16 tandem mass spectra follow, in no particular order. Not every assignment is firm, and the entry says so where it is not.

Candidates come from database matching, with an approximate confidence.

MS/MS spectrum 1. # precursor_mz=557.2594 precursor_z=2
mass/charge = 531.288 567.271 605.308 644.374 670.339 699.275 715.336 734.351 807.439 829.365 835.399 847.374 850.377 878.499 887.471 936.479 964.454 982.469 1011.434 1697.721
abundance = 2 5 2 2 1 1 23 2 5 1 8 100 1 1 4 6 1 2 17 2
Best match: MFTEMIADR - 0.90
Mass error: +4.3 ppm | Source protein: Probable butyrate kinase (buk, Q18CK3) | Location: 313-321
Assigned peaks: [(605.308, "y5"), (734.351, "y6"), (835.399, "y7"), (964.454, "y8-18"), (982.469, "y8")]

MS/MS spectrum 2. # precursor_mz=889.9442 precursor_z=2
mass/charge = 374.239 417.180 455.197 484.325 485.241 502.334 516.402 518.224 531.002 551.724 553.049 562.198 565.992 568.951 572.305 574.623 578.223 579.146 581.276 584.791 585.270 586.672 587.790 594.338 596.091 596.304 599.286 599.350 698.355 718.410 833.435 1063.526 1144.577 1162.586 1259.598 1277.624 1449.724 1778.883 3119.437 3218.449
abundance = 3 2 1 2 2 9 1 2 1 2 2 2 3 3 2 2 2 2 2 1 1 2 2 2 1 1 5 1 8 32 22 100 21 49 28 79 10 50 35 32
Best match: VTMGLDVTEDTDKNLK - 0.90
Mass error: -1.6 ppm | Source protein: Iron hydrogenase (CD630_32580, Q180A2) | Location: 69-84
Assigned peaks: [(374.239, "y3"), (417.180, "internal MGLD"), (484.325, "y4-18"), (502.334, "y4"), (599.286, "b6-18"), (599.350, "y5-18"), (698.355, "b7-18"), (718.410, "y6"), (833.435, "y7"), (1063.526, "y9"), (1144.577, "y10-18"), (1162.586, "y10"), (1277.624, "y11"), (1778.883, "precursor")]

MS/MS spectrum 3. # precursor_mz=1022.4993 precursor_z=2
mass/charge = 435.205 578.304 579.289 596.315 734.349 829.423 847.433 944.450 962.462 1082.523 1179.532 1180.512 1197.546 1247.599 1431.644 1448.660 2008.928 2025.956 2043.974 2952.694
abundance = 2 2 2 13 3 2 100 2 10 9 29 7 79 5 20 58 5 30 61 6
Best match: RPNLDNSGVEDIGIEMER - 0.90
Mass error: +7.3 ppm | Source protein: Dihydrolipoyl dehydrogenase (CD630_07230, Q189R5) | Location: 266-283
Assigned peaks: [(435.205, "y3"), (578.304, "b5-18"), (579.289, "b5-17"), (596.315, "b5"), (734.349, "y6"), (829.423, "y7-18"), (847.433, "y7"), (944.450, "y17^2"), (962.462, "y8"), (1082.523, "b10"), (1179.532, "b11-18"), (1180.512, "b11-17"), (1197.546, "b11"), (1247.599, "y11"), (1431.644, "y13-17"), (1448.660, "y13"), (2043.974, "precursor")]

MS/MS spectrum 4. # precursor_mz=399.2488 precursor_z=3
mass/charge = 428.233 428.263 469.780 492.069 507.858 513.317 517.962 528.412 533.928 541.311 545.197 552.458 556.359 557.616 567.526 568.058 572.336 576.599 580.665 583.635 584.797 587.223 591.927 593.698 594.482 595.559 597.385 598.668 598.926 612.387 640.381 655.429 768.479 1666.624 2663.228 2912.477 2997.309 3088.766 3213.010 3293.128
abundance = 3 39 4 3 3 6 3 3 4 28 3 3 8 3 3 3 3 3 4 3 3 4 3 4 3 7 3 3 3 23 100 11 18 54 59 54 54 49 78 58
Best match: RAEAIVKPGVR - 0.90
Mass error: +4.1 ppm | Source protein: Peptidase, M24 family (CD630_26130, Q182U6) | Location: 254-264
Assigned peaks: [(428.263, "y4"), (513.317, "a5"), (541.311, "b5"), (556.359, "y5"), (612.387, "a6"), (640.381, "b6"), (655.429, "y6"), (768.479, "b7")]

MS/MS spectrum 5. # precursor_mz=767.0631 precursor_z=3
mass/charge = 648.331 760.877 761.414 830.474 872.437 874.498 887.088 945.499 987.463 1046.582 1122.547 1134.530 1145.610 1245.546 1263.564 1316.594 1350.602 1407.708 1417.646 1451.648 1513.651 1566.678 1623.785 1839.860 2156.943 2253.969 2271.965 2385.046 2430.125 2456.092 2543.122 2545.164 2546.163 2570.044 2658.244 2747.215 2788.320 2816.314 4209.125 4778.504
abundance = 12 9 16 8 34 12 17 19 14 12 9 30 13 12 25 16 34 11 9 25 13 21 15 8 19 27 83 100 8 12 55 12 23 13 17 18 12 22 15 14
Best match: HTVGTGSSPQAVMTALITSGLDR - 0.60
Assigned peaks: [(648.331, "y6"), (760.877, "b16-18^2"), (761.414, "y7"), (874.498, "y8"), (1046.582, "y10"), (1122.547, "b12")]

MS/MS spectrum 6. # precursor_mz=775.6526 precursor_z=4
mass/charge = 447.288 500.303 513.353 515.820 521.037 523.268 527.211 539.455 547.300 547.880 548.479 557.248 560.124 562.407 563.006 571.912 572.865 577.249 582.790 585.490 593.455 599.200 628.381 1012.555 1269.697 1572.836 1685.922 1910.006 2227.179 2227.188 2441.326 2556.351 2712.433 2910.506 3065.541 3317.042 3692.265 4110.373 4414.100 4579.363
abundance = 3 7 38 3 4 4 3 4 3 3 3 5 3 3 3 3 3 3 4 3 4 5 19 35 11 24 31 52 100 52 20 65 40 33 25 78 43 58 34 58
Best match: GNTDGVDTIGFISHLDTIEDVSGKDIKPR - 0.90
Mass error: +9.4 ppm | Source protein: Peptidase T (pepT, Q18AP6) | Location: 65-93
Assigned peaks: [(500.303, "y9^2"), (513.353, "y4"), (527.211, "b6-17"), (628.381, "y5"), (1572.836, "y14"), (1685.922, "y15"), (1910.006, "y17"), (2227.179, "y20"), (2441.326, "y22"), (2556.351, "y23"), (2712.433, "y25"), (2910.506, "y27-18")]

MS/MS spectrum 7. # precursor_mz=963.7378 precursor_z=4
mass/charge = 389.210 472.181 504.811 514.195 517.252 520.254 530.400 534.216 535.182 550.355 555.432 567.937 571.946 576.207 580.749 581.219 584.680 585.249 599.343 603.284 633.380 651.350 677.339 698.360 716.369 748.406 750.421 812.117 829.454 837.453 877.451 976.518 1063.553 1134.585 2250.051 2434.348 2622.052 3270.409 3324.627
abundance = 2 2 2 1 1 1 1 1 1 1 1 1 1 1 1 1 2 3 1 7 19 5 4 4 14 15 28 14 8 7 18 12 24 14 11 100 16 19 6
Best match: AEILSHVSSTTNYEDLKDMDLIIEASVEDMNIKK - 0.90
Mass error: +9.5 ppm | Source protein: 3-hydroxybutyryl-CoA dehydrogenase (hbd, P45364) | Location: 62-95
Assigned peaks: [(633.380, "y5"), (651.350, "b6"), (748.406, "y6"), (750.421, "b7"), (837.453, "b8"), (877.451, "y7"), (976.518, "y8"), (1063.553, "y9"), (1134.585, "y10"), (2250.051, "b20")]

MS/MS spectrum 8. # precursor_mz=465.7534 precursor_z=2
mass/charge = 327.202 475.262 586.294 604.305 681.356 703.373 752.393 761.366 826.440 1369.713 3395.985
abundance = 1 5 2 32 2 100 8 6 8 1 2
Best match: NLVEVNSR - 0.90
Mass error: -0.9 ppm | Source protein: Small ribosomal subunit protein uS4 (rpsD, Q18CI6) | Location: 159-166
Assigned peaks: [(327.202, "b3"), (475.262, "y4"), (586.294, "y5-18"), (604.305, "y5"), (703.373, "y6")]

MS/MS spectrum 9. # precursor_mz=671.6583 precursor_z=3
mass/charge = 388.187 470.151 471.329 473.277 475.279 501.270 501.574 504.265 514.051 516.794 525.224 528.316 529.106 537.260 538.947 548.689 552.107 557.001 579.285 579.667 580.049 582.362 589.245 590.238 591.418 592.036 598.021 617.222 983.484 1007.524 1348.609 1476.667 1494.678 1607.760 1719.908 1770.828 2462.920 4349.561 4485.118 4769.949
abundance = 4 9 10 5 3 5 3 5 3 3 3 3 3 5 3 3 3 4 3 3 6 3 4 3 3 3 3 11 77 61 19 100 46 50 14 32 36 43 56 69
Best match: ELYIEQDDFMEEPVKK - 0.90
Mass error: +4.1 ppm | Source protein: Glutamine--tRNA ligase (glnS, Q188C8) | Location: 384-399
Assigned peaks: [(388.187, "b3-18"), (471.329, "y4"), (501.270, "b4-18"), (504.265, "y8^2"), (582.362, "y5-18"), (1007.524, "y8"), (1348.609, "y11-17"), (1476.667, "y12-18"), (1494.678, "y12"), (1607.760, "y13"), (1770.828, "y14")]

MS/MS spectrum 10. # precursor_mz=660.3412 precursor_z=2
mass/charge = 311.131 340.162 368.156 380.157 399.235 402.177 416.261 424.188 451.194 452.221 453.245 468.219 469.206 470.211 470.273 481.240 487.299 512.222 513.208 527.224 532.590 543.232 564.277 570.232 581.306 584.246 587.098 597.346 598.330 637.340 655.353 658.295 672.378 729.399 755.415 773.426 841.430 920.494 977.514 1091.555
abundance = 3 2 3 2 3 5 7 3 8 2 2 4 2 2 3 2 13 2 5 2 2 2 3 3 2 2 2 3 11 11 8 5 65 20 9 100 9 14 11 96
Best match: VEGGGFTGQAGAIR - 0.99
Mass error: +3.7 ppm | Source protein: Small ribosomal subunit protein uS9 (rpsI, Q18CJ5) | Location: 67-80
Assigned peaks: [(399.235, "y4-17"), (416.261, "y4"), (470.273, "y5-17"), (487.299, "y5"), (598.330, "y6-17"), (655.353, "y7-17"), (672.378, "y7"), (755.415, "y8-18"), (773.426, "y8"), (920.494, "y9"), (977.514, "y10"), (1091.555, "y12")]

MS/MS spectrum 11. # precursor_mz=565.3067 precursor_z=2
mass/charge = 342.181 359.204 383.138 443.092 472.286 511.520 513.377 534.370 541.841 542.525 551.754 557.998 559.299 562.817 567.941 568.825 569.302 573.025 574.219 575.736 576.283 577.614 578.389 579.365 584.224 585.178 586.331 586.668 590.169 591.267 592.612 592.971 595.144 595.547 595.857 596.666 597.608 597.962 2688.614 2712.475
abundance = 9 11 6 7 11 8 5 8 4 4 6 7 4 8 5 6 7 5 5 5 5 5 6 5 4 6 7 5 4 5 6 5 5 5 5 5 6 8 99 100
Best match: IVEMANIPSR - 0.90
Mass error: +2.4 ppm | Source protein: Large ribosomal subunit protein uL10 (rplJ, Q18CE8) | Location: 124-133
Assigned peaks: [(342.181, "y3-17"), (359.204, "y3"), (472.286, "y4"), (569.302, "y5-17"), (586.331, "y5")]

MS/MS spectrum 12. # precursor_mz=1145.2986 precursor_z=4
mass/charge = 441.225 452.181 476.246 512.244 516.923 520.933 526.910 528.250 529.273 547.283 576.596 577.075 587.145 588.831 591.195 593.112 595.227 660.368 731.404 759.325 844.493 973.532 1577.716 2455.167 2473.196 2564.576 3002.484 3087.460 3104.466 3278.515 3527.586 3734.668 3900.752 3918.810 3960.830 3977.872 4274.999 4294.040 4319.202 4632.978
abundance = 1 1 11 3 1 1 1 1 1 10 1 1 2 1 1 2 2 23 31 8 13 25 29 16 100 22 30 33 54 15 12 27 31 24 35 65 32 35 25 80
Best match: DGLSDIFNNYHMGITAENIAEQWNITREEQDELALASQNK - 0.90
Mass error: +5.4 ppm | Source protein: Acetyl-CoA acetyltransferase (thlA, Q18AR0) | Location: 146-185
Assigned peaks: [(476.246, "y4"), (529.273, "y5-18"), (547.283, "y5"), (660.368, "y6"), (731.404, "y7"), (844.493, "y8"), (973.532, "y9"), (1577.716, "b14"), (2455.167, "y21-18"), (2473.196, "y21"), (3104.466, "b27"), (3734.668, "b32"), (3900.752, "b34-18"), (3918.810, "b34"), (3960.830, "y34-17"), (3977.872, "y34"), (4274.999, "y37-18")]

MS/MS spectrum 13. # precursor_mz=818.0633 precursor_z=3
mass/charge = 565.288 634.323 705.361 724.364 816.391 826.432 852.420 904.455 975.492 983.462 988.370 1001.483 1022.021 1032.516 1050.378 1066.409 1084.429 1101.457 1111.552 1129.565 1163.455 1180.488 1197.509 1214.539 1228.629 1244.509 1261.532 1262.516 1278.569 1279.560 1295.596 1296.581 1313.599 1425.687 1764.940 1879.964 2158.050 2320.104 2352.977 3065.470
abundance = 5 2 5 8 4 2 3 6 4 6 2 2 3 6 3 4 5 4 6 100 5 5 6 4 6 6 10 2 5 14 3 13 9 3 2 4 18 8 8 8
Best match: MYDYDILLANTYSDKEQELK - 0.90
Mass error: +6.7 ppm | Source protein: Transcriptional regulator, LacI family (ccpA, Q18AR8) | Location: 90-109
Assigned peaks: [(826.432, "y14^2"), (1022.021, "y17^2"), (1295.596, "b11-18"), (1296.581, "b11-17"), (1313.599, "b11"), (1425.687, "y12"), (1764.940, "y15"), (1879.964, "y16"), (2158.050, "y18")]

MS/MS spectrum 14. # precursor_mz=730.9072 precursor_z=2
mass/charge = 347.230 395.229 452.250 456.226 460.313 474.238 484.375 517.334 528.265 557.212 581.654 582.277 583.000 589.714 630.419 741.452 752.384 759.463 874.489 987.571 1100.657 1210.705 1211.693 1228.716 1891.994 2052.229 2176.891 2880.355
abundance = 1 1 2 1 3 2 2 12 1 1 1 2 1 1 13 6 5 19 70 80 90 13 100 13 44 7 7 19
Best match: TMQLLDEIGLISK - 0.99
Mass error: +2.9 ppm | Source protein: Transcriptional regulator, Fur family (fur, Q18BE9) | Location: 62-74
Assigned peaks: [(347.230, "y3"), (456.226, "b4-18"), (460.313, "y4"), (474.238, "b4"), (517.334, "y5"), (630.419, "y6"), (741.452, "y7-18"), (759.463, "y7"), (874.489, "y8"), (987.571, "y9"), (1100.657, "y10"), (1210.705, "y11-18"), (1211.693, "y11-17"), (1228.716, "y11")]

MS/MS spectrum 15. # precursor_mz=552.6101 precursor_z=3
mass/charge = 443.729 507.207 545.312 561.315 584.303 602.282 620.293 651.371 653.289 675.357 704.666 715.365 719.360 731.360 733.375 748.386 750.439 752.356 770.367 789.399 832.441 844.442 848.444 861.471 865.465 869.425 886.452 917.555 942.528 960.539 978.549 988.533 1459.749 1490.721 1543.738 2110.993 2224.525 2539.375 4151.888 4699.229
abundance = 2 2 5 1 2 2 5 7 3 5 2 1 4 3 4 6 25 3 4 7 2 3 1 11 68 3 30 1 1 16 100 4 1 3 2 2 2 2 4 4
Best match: DAKPDGSVPNNWISR - 0.90
Mass error: +1.3 ppm | Source protein: Trehalose-6-phosphate hydrolase (treA, Q184S7) | Location: 129-143
Assigned peaks: [(443.729, "y7^2"), (561.315, "y4"), (653.289, "b7-18"), (675.357, "y5"), (752.356, "b8-18"), (770.367, "b8"), (789.399, "y6"), (869.425, "y7-17"), (886.452, "y7")]

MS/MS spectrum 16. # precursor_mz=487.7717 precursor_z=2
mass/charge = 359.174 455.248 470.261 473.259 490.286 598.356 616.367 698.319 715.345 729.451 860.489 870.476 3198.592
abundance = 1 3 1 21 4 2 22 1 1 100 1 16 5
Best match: NMIENLIK - 0.99
Mass error: +2.2 ppm | Source protein: Spore coat protein (CD630_02130, Q18CV2) | Location: 3-10
Assigned peaks: [(359.174, "b3"), (470.261, "internal IENL"), (598.356, "y5-18"), (616.367, "y5"), (698.319, "b6-17"), (715.345, "b6"), (729.451, "y6"), (860.489, "y7")]

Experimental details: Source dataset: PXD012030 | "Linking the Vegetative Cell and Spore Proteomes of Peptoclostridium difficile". This sample is of Clostridioides difficile 630 origin. The study compares the proteomes of Peptoclostridium difficile vegetative cells and spores. 15N-labelled vegetative cells are mixed with unlabelled spores for relative quantification of proteins shared or specific to each cell form. Bead-beating lysis, reduction/alkylation, Lys-C/trypsin digestion, C18 desalting, ZIC-HILIC fractionation into 10 fractions; nanoLC C18 (120 min gradient) on Apex Ultra 7 T FT-ICR, data-dependent MS/MS; 15N metabolic labelling of vegetative cells. Sample conditions: strain: 630; method: 15N metabolic labelling; ZIC-HILIC fractionation; nanoLC FT-ICR MS/MS. The digest was prepared with trypsin.